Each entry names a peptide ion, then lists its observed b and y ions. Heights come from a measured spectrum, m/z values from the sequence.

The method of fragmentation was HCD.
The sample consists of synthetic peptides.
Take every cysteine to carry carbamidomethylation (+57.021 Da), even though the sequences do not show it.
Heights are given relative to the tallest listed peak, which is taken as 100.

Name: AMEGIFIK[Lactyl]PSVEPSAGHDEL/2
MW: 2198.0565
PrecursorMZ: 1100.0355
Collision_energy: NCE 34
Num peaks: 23
203.085 20 b2
332.127 5 b3
389.149 21 b4
502.233 14 b5
513.230 18 y4
570.252 17 y5
619.288 2 y12^2
641.289 14 y6
649.301 14 b6
728.321 8 y7
762.385 4 b7
815.413 2 b15^2
825.374 100 y8
849.423 3 y15^2
954.416 12 y9
962.502 2 b8
1034.488 2 b19^2
1053.485 5 y10
1140.517 11 y11
1237.570 99 y12
1437.686 25 y13
1550.770 5 y14
1697.838 8 y15

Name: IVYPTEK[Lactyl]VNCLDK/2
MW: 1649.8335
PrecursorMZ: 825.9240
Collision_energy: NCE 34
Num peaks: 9
147.113 21 y1
213.160 100 b2
262.140 23 y2
375.224 9 y3
376.223 7 b3
719.848 7 y11^2
1275.625 3 y10
1276.624 5 b10
1537.757 4 y12

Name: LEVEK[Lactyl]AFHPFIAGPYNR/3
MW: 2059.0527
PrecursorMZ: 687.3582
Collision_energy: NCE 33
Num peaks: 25
175.119 18 y1
243.134 46 b2
339.172 4 y6^2
342.202 4 b3
452.225 3 y3
469.248 4 y8^2
471.245 2 b4
517.775 4 y9^2
549.278 12 y4
586.304 5 y10^2
606.299 13 y5
659.838 2 y11^2
677.337 21 y6
695.357 6 y12^2
756.398 6 b13^2
790.421 13 y7
795.415 21 y13^2
859.936 16 y14^2
909.470 21 y15^2
937.489 9 y8
973.992 4 y16^2
1034.542 100 y9
1171.601 16 y10
1318.669 8 y11
1389.706 6 y12

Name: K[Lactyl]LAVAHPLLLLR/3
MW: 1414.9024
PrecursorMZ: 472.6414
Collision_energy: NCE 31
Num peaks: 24
175.119 25 y1
288.203 5 y2
314.207 9 b2
346.708 4 b6^2
362.758 12 y6^2
385.245 12 b3
401.287 7 y3
431.287 18 y7^2
451.777 2 b8^2
466.806 10 y8^2
484.313 5 b4
514.371 23 y4
516.340 6 y9^2
551.858 39 y10^2
555.350 5 b5
608.400 17 y11^2
627.455 20 y5
692.409 5 b6
724.508 100 y6
861.567 11 y7
932.604 8 y8
1015.630 1 b9
1031.672 1 y9
1102.709 1 y10

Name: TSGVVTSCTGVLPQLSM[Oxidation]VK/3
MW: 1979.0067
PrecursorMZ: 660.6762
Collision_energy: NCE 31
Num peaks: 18
147.113 16 y1
189.087 100 b2
246.108 5 b3
246.181 1 y2
345.177 4 b4
361.199 1 y6^2
409.726 16 y7^2
444.245 2 b5
466.268 2 y8^2
480.249 6 y4
545.293 3 b6
593.333 5 y5
721.391 6 y6
792.356 1 b8
818.444 30 y7
931.528 2 y8
1087.618 3 y10
1162.577 6 b12

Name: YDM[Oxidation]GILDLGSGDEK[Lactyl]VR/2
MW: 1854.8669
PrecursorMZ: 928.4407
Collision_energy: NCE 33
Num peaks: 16
175.119 91 y1
279.098 8 b2
426.133 16 b3
474.303 9 y3
483.154 19 b4
574.283 13 y10^2
603.346 16 y4
709.323 10 b6
775.394 20 y6
862.427 18 y7
919.448 100 y8
1032.532 68 y9
1138.509 43 b11
1147.559 69 y10
1260.643 88 y11
1430.749 20 y13

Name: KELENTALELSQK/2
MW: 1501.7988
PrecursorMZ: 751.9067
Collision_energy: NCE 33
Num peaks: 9
147.113 26 y1
258.145 7 b2
275.171 5 y2
371.229 2 b3
475.287 7 y4
604.330 2 y5
889.499 56 y8
899.483 2 b8
1003.542 100 y9

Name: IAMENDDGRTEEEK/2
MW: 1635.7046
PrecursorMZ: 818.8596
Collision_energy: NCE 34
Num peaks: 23
147.113 53 y1
185.128 100 b2
276.155 40 y2
316.169 19 b3
405.198 18 y3
534.241 10 y4
559.254 7 b5
596.757 15 y10^2
635.288 17 y5
661.279 24 y11^2
726.799 50 y12^2
762.318 61 y13^2
848.411 52 y7
963.438 47 y8
1078.465 36 y9
1103.479 7 b10
1192.508 69 y10
1232.521 21 b11
1321.550 51 y11
1361.564 25 b12
1452.591 43 y12
1490.606 14 b13
1523.628 21 y13

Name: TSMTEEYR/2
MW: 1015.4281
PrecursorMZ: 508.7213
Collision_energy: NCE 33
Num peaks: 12
175.119 32 y1
189.087 26 b2
320.127 2 b3
338.182 31 y2
349.161 2 y5^2
414.681 1 y6^2
421.175 1 b4
467.225 19 y3
596.267 31 y4
697.315 100 y5
828.356 72 y6
915.388 29 y7

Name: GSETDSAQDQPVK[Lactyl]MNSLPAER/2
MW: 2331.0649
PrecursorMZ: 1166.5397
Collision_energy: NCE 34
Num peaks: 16
175.119 17 y1
304.162 3 y2
375.151 3 b4
472.251 74 y4
577.210 3 b6
585.336 11 y5
648.247 4 b7
672.367 10 y6
786.410 22 y7
917.451 33 y8
1117.567 27 y9
1216.635 4 y10
1313.688 100 y11
1441.747 20 y12
1556.774 19 y13
1684.832 12 y14

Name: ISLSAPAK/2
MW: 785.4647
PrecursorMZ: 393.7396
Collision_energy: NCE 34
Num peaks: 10
147.113 36 y1
201.123 23 b2
218.150 16 y2
314.207 4 b3
315.203 100 y3
386.240 17 y4
401.239 2 b4
473.272 21 y5
586.356 13 y6
673.388 37 y7